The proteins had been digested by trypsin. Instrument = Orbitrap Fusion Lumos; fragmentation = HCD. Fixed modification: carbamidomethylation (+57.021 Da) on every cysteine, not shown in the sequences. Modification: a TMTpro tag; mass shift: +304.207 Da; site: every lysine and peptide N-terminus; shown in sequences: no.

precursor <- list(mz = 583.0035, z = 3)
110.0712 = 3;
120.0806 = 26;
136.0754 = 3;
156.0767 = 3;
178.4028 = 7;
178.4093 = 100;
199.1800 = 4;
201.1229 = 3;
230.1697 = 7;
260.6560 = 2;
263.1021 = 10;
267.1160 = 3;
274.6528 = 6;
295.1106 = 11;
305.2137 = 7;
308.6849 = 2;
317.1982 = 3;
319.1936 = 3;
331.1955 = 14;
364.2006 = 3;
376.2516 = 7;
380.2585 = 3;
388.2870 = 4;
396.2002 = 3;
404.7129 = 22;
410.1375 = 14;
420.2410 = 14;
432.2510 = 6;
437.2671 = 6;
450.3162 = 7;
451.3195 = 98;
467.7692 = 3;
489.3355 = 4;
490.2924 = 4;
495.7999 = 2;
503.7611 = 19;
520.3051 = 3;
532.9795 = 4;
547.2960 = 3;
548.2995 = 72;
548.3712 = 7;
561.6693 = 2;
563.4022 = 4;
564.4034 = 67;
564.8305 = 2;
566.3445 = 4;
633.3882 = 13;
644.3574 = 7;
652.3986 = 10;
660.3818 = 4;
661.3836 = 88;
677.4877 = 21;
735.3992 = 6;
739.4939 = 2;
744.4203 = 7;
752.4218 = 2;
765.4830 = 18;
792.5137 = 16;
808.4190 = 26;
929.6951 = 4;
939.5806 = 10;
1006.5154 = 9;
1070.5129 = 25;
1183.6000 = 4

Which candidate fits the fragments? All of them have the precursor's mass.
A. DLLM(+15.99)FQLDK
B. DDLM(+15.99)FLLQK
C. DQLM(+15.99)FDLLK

C. Matched b and y ions stand at 3 for A, 2 for B and 11 for C.

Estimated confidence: very high
Peak assignments:
F immonium 120.0806
FD internal 263.1021
M(+15.99)F-CO internal 267.1160
M(+15.99)F internal 295.1106
cleaved tag 305.2137
M(+15.99)FD internal 410.1375
b1 420.2410
y1 451.3195
a2 520.3051
b2 548.2995
parent-CH4SO^3 561.6693
y2 564.4034
a3 633.3882
b3-NH3 644.3574
b3 661.3836
y3 677.4877
b4-CH4SO 744.4203
y4 792.5137
b4 808.4190
y5 939.5806
b6-CH4SO 1006.5154
b6 1070.5129
b7 1183.6000